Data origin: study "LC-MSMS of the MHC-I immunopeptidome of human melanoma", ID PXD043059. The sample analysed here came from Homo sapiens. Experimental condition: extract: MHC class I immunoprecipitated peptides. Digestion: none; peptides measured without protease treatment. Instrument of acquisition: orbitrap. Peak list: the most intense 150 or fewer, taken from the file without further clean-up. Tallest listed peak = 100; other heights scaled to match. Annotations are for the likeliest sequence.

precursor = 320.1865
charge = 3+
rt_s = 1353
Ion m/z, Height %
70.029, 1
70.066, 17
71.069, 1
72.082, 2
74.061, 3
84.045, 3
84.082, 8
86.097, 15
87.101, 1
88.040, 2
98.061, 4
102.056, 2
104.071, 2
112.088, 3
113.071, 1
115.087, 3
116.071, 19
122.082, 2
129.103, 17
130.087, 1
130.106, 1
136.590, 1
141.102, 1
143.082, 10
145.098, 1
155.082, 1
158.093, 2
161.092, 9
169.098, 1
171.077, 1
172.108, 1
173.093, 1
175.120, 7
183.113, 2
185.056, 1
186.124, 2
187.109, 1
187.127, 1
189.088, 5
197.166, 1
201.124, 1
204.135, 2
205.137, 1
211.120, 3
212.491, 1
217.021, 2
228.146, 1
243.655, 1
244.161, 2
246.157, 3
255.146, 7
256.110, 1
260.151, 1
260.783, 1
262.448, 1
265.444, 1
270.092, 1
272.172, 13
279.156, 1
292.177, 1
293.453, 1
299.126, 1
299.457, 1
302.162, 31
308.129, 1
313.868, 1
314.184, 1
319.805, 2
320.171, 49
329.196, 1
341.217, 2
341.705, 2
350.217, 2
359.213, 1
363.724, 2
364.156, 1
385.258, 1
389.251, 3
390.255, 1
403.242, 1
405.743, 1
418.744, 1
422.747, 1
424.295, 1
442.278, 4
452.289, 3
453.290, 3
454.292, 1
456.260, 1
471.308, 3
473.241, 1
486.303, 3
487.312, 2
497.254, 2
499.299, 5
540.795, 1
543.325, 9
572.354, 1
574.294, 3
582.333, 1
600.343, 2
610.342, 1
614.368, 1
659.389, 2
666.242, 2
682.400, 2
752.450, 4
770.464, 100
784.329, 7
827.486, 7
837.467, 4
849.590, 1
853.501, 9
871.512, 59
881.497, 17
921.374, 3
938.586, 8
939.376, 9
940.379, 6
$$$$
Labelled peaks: 175.120 y1; 272.172 y2; 136.590 y2^2+; 385.258 y3; 442.278 y4; 543.325 y5; 350.217 y6^2+; 770.464 y7; 871.512 y8; 189.088 b2; 574.294 b6; 158.093 y1-17; 255.146 y2-17; 682.400 y6-17; 341.705 y6-17^2+; 752.450 y7-18; 853.501 y8-18; 171.077 b2-18; 161.092 a2; 314.184 p-18^3+; 145.098 int TA-28; 155.082 int TA-18; 173.093 int TA; 228.146 int AR; 329.196 int TAR; 70.066 Imm-P; 74.061 Imm-T; 86.097 Imm-L/I; 112.088 Imm-R-17; 71.069 Imm-P M+1; 87.101 Imm-L/I M+1
Assignment: STARTGLPR (99%)
Mods: none
Chemical formula: C39H71N15O13
Monoisotopic mass: 957.5356 Da
Bond coverage: 8 of 8
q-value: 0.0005
Observed mass: 957.538 Da